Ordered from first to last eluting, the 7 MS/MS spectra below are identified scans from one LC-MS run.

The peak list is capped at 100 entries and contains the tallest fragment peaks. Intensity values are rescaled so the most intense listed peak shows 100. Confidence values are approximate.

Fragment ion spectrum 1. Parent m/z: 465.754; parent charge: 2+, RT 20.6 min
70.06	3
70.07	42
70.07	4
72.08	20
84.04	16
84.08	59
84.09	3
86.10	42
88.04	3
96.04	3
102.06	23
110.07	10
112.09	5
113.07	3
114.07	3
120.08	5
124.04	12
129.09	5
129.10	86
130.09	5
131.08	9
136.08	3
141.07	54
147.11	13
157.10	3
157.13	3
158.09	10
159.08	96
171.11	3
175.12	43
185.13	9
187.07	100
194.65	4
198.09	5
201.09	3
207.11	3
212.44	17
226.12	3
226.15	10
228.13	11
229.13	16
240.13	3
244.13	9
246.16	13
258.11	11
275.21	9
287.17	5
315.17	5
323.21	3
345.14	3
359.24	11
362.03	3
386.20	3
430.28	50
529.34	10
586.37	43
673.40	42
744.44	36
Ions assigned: imm V at 72.08; imm E-H2O at 84.04; imm L/I at 86.10; imm E at 102.06; imm R-NH3 at 112.09; int GV-CO at 129.10; int GV at 157.10; int AI-CO at 157.13; y1-NH3 at 158.09; a2 at 159.08; int VA at 171.11; y1 at 175.12; int AI at 185.13; b2 at 187.07; int EA at 201.09; int SGV-H2O at 226.12; int GVA at 228.13; y2-NH3 at 229.13; int SGV at 244.13; y2 at 246.16; b3 at 258.11; int ASGV at 315.17; b4 at 345.14; y3 at 359.24; y4 at 430.28; y5 at 529.34; y6 at 586.37; y7 at 673.40; y8 at 744.44
Sequence: GEASGVAIAR - 0.99
Formula: C38H67N13O14

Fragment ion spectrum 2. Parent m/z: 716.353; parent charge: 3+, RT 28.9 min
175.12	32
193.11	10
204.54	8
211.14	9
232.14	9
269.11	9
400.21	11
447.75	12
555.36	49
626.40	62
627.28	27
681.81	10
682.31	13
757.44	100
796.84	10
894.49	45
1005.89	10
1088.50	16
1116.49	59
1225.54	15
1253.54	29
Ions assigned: y1 at 175.12; int PI at 211.14; y2 at 232.14; int HM at 269.11; y8²⁺ at 447.75; y5 at 555.36; y6 at 626.40; b10²⁺ at 627.28; y7 at 757.44; b13²⁺ at 796.84; y8 at 894.49; a9 at 1088.50; b9 at 1116.49; b10 at 1253.54
Sequence: GIRFESHC(cam)EHHMAPIIGR - 0.90
Formula: C92H143N31O25S2

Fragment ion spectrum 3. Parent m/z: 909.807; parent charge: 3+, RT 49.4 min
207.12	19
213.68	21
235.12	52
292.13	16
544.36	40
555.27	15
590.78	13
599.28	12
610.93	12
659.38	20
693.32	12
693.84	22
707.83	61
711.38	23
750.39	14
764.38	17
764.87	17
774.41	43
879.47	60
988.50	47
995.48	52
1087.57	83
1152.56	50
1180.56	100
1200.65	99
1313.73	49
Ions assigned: int PH-CO at 207.12; int PH at 235.12; b5²⁺ at 292.13; y4 at 544.36; b10²⁺ at 555.27; b11²⁺ at 590.78; y5 at 659.38; b13²⁺ at 707.83; b14²⁺ at 764.38; y6 at 774.41; y8 at 988.50; b9 at 995.48; y9 at 1087.57; a11 at 1152.56; b11 at 1180.56; y10 at 1200.65; y11 at 1313.73
Sequence: (pyro)-QDRAELLADNAPHILVVDDDQKIR - 0.90
Formula: C117H191N35O40

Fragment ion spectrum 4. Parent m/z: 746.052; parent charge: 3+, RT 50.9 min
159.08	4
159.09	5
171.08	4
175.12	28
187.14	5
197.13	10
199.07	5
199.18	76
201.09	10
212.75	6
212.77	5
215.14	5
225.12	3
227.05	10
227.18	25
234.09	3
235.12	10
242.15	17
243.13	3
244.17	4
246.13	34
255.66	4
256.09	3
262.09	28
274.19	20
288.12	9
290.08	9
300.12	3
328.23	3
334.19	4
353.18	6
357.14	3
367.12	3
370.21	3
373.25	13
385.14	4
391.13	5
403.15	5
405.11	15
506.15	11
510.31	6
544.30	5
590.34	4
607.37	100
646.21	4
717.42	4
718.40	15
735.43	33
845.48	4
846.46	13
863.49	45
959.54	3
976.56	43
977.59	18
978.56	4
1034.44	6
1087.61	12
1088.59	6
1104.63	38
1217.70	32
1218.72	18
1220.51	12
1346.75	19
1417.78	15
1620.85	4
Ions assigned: int SA at 159.08; y1 at 175.12; int IT-CO at 187.14; int IT-H2O at 197.13; a2 at 199.18; int AE at 201.09; int IT at 215.14; b2 at 227.18; int TC(cam)-CO at 234.09; int PH at 235.12; int LQ at 242.15; y4²⁺ at 255.66; int TC(cam) at 262.09; y2 at 274.19; int SAE at 288.12; int C(cam)E at 290.08; b3 at 328.23; int PHV at 334.19; int QLQ at 370.21; y3 at 373.25; int TC(cam)E at 391.13; int EDSA at 403.15; int C(cam)ED at 405.11; int TC(cam)ED at 506.15; y4 at 510.31; y5-NH3 at 590.34; y5 at 607.37; y6-NH3 at 718.40; y6 at 735.43; y7-NH3 at 846.46; y7 at 863.49; y8-NH3 at 959.54; y8 at 976.56; y9-NH3 at 1087.61; y9 at 1104.63; y10 at 1217.70; y11 at 1346.75; y12 at 1417.78
Sequence: IITC(cam)EDSAELQLQQPHVVR - 0.99
Formula: C95H158N28O32S

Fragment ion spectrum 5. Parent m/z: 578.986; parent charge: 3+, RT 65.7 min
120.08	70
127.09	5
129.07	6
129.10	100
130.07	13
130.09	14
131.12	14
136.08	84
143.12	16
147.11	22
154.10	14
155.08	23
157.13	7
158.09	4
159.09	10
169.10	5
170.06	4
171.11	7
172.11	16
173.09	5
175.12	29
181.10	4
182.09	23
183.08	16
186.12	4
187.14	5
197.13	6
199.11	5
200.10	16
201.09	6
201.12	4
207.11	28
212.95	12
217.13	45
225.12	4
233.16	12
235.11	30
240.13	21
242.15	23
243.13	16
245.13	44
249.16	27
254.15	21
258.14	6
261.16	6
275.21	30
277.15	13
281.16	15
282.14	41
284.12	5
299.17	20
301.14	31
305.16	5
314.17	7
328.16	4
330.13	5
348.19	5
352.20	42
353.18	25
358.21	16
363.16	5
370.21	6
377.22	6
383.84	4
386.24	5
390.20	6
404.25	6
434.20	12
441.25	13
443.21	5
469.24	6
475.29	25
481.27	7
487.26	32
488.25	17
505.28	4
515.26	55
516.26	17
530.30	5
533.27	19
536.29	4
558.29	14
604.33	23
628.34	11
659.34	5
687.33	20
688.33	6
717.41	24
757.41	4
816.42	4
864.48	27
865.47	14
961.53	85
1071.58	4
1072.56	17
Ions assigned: imm F at 120.08; y1-H2O at 129.10; y1-NH3 at 130.09; imm Y at 136.08; int AV-CO at 143.12; y1 at 147.11; int AV at 171.11; a2 at 172.11; int EA-CO at 173.09; b2-H2O at 182.09; b2-NH3 at 183.08; b2 at 200.10; int EA at 201.09; int AY-CO at 207.11; int PF-CO at 217.13; int LE-H2O at 225.12; int FL-CO at 233.16; int AY at 235.11; int EK-H2O at 240.13; int LQ at 242.15; int LE at 243.13; int PF at 245.13; int YL-CO at 249.16; int EK at 258.14; int FL at 261.16; y2 at 275.21; int YL at 277.15; b3-H2O at 281.16; b3-NH3 at 282.14; b3 at 299.17; int LEA at 314.17; int EAE at 330.13; int AYL at 348.19; b4-H2O at 352.20; b4-NH3 at 353.18; int PFL at 358.21; b4 at 370.21; y3-H2O at 386.24; int FLE at 390.20; y3 at 404.25; int LEAE at 443.21; y4 at 475.29; y8²⁺ at 481.27; a5 at 505.28; b5-H2O at 515.26; b5 at 533.27; y9-H2O²⁺ at 536.29; int PFLEA at 558.29; y5 at 604.33; b6-H2O at 628.34; int PFLEAE at 687.33; y6 at 717.41; y7 at 864.48; y8 at 961.53; y9-H2O at 1071.58; y9-NH3 at 1072.56
Sequence: QAVAYLQPFLEAEKK - 0.99
Formula: C81H127N19O23

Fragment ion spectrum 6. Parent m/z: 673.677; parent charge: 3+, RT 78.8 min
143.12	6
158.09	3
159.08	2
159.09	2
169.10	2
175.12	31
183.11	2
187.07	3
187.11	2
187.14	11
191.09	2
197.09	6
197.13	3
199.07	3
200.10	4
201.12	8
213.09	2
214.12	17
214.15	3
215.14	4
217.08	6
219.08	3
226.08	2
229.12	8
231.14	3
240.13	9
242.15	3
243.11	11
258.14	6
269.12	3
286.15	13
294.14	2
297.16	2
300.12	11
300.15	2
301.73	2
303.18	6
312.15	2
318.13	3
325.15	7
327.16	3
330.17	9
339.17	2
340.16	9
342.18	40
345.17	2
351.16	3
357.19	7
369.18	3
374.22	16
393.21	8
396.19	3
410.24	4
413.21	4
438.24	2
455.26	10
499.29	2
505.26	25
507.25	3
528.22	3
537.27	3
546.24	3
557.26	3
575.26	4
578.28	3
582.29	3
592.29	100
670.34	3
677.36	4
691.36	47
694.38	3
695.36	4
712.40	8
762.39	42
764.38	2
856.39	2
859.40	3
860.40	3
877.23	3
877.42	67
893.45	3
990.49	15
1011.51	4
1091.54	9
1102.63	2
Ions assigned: y1-NH3 at 158.09; int DA-CO at 159.08; int VS-H2O at 169.10; y1 at 175.12; int SL-H2O at 183.11; int DA at 187.07; int VS at 187.11; int TL-CO at 187.14; int SM-CO at 191.09; b2-NH3 at 197.09; int TL-H2O at 197.13; int SE-H2O at 199.07; int AQ at 200.10; int SL at 201.12; b2 at 214.12; int QI-CO at 214.15; int TL at 215.14; int SE at 217.08; int SM at 219.08; int LD at 229.12; int IGS-H2O at 240.13; int QI at 242.15; int NQ at 243.11; int IGS at 258.14; y2-NH3 at 286.15; int SET-H2O at 300.12; int LDA at 300.15; y2 at 303.18; int LSE-H2O at 312.15; int SET at 318.13; b3-NH3 at 325.15; int LSE at 330.17; b3 at 342.18; int GSLS at 345.17; y3-NH3 at 357.19; y3 at 374.22; b4-NH3 at 438.24; b4 at 455.26; y4 at 505.26; y10-H2O²⁺ at 537.27; y5-NH3 at 575.26; b6-NH3 at 582.29; y5 at 592.29; y6 at 691.36; b7-NH3 at 695.36; b7 at 712.40; y7 at 762.39; y8-H2O at 859.40; y8-NH3 at 860.40; y8 at 877.42; y9 at 990.49; b10-H2O at 1011.51; y10 at 1091.54
Sequence: VNQIGSLSETLDAVSMAQR - 0.99
Formula: C83H143N25O31S

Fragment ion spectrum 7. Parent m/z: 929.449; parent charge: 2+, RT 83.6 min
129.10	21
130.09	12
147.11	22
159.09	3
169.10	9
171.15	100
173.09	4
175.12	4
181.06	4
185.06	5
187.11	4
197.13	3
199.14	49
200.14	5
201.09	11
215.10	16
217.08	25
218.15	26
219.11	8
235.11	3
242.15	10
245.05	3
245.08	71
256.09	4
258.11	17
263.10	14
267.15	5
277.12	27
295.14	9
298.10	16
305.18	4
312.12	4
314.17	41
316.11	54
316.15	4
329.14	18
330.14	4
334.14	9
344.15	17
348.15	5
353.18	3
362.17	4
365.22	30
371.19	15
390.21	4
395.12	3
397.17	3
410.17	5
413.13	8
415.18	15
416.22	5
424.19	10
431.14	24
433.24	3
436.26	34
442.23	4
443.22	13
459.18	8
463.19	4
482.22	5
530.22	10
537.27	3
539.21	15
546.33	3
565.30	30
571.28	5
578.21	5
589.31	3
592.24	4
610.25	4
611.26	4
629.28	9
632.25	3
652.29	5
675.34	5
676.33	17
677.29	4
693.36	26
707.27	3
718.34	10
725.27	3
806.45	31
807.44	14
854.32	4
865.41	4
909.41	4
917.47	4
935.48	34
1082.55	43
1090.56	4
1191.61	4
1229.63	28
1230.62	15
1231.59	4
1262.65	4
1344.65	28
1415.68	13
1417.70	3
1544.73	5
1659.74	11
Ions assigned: y1-H2O at 129.10; y1-NH3 at 130.09; y1 at 147.11; a2 at 171.15; int EA-CO at 173.09; int VD-CO at 187.11; b2 at 199.14; y2-H2O at 200.14; int EA at 201.09; int VD at 215.10; int DE-CO at 217.08; y2 at 218.15; int AF at 219.11; int DF-CO at 235.11; int IQ at 242.15; int DE at 245.08; int QE at 258.11; int DF at 263.10; int FF-CO at 267.15; int FE at 277.12; int FF at 295.14; int DEA-H2O at 298.10; b3 at 314.17; int DEA at 316.11; int QEA at 329.14; int EAF-H2O at 330.14; int ADF at 334.14; int VDE at 344.15; int EAF at 348.15; int EIQ-H2O at 353.18; y3 at 365.22; int EIQ at 371.19; int FEI at 390.21; int DFF at 410.17; int VDEA at 415.18; int FFE at 424.19; int DEAD at 431.14; y4 at 436.26; int IQEA at 442.23; b4 at 443.22; int FFEI at 537.27; y5 at 565.30; b6-H2O at 611.26; b6 at 629.28; y6-H2O at 675.34; y6-NH3 at 676.33; y6 at 693.36; y7 at 806.45; y8-H2O at 917.47; y8 at 935.48; y9 at 1082.55; y10 at 1229.63; y11 at 1344.65; y12 at 1415.68; y13 at 1544.73; y14 at 1659.74
Sequence: VVDEADFFEIQEAFAK - 0.99
Formula: C86H124N18O28

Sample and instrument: Origin (species): Hyphomicrobium sp. MC8b. The peptides come from proteins digested with trypsin. The instrument was Q Exactive HF.